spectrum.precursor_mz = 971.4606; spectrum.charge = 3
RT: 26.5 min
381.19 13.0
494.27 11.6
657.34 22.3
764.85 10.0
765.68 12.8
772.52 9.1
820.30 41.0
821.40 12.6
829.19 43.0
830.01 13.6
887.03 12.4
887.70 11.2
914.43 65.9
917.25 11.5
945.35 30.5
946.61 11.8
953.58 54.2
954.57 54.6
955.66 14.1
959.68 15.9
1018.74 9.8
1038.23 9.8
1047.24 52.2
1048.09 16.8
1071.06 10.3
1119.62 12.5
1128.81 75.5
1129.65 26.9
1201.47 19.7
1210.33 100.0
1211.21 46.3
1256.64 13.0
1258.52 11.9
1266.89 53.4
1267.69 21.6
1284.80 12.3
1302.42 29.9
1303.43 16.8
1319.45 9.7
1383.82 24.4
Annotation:
ion	m/z
b4	381.19
b5	494.27
b6	657.34
y13^2	764.85
y6	772.52
b7	820.30
b7 13C	821.40
y14^2	829.19
y7	887.70
y23^3	914.43
y17^2	1018.74
y18-H2O^2	1038.23
y18^2	1047.24
b19^2	1071.06
y19-H2O^2	1119.62
y19^2	1128.81
y20^2	1210.33
b11	1256.64
y21^2	1266.89
y22^2	1302.42
b23^2	1319.45
b24^2	1383.82
Peptide call: GDHALYYGTYDKPSVQDDDRVQIEK
Estimated confidence: almost certain
Mods: none | Chemical formula: C127H190N34O45 | Error: -0.8 ppm | Intensity explained: 61% | Bond coverage: 13 of 24 | Source protein: 30S ribosomal protein S8, putative (Tb10.389.0130, Q388R7)

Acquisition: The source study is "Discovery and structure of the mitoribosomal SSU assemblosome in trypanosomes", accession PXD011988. This sample is of Trypanosoma brucei brucei TREU927 origin. Recorded for this sample: strain: TREU927; material: affinity-purified mitoribosomal small subunit assembly intermediate. The sample was digested using trypsin. Which instrument? LTQ Orbitrap Elite. Fragment m/z values are accurate only to about 0.5.